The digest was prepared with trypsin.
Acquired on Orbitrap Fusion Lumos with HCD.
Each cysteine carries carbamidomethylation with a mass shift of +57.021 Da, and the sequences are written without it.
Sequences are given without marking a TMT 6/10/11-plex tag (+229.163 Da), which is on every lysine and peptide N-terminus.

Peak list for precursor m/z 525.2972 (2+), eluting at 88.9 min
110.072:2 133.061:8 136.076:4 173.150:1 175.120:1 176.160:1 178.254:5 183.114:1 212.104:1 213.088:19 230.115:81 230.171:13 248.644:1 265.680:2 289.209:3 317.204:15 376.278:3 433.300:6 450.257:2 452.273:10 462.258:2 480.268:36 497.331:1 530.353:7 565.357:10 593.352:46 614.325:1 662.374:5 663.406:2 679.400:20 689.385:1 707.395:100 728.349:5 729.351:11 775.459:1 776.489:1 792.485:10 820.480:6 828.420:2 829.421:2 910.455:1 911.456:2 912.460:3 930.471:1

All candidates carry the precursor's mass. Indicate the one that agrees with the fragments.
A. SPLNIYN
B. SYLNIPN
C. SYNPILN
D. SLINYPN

Select B (SYLNIPN). Count of matched b and y ions: 2 for A, 7 for B, 3 for C and 4 for D.

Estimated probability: 99%
Annotation:
ion	m/z
y_1	133.061
y_2	230.115
b_1	317.204
b_2	480.268
b_3	593.352
b_4	707.395
b_5	820.480
y_2-H2O	212.104
y_2-NH3	213.088
b_2-H2O	462.258
b_4-H2O	689.385
a_1	289.209
a_2	452.273
a_3	565.357
a_4	679.400
a_5	792.485
imm. Y	136.076
cleaved tag	230.171